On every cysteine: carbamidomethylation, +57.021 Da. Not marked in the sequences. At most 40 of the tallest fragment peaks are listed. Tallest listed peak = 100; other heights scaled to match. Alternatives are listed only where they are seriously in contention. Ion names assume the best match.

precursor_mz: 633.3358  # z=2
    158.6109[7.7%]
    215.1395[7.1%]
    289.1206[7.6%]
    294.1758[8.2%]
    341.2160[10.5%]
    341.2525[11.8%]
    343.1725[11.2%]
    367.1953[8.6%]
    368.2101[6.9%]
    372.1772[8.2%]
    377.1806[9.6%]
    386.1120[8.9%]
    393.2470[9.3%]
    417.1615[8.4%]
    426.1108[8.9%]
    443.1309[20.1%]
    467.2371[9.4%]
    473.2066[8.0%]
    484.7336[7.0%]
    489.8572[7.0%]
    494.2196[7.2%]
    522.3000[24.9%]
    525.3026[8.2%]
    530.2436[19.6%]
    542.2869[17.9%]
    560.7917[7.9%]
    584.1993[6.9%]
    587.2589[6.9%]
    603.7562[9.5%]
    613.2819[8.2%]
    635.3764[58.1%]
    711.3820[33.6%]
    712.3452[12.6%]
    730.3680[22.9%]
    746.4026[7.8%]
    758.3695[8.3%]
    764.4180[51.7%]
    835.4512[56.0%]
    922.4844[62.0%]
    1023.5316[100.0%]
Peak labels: y2 +FK at 294.1758, y3 +V at 393.2470, y4 +E at 522.3000, y5 +L at 635.3764, y6 +E at 764.4180, y7 +A at 835.4512, y8 +S at 922.4844, y9 +T at 1023.5316, y6-18 at 746.4026, b6-18 at 613.2819, a2 at 215.1395, int(ELE) at 372.1772
Matches:
* ELTSAELEVFK	firm, 99%
Mods: none; Molecular formula: C57H92N12O20; Calculated mass: 1264.6551 Da; Error: +1.6 ppm; Explained intensity: 56%; Bonds covered: 8 of 10; Source protein: Apolipoprotein M (LOC106571128, A0A1S3M8M8); Location: 147-157; Order not shown by the fragments: E1-L2, F10-K11

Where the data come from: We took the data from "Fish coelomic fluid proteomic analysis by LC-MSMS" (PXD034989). The study characterises the proteome of rainbow trout coelomic fluid and looks for proteins that explain why salmonid eggs stay viable after ovulation. Coelomic fluid from three salmonid species was compared with ovarian fluid from non-salmonid fishes. Rainbow trout coelomic fluid was also fractionated by gel filtration and anion exchange, and the fractions that preserved egg viability were analysed. Digestion: trypsin. The measurements were made on timsTOF Pro.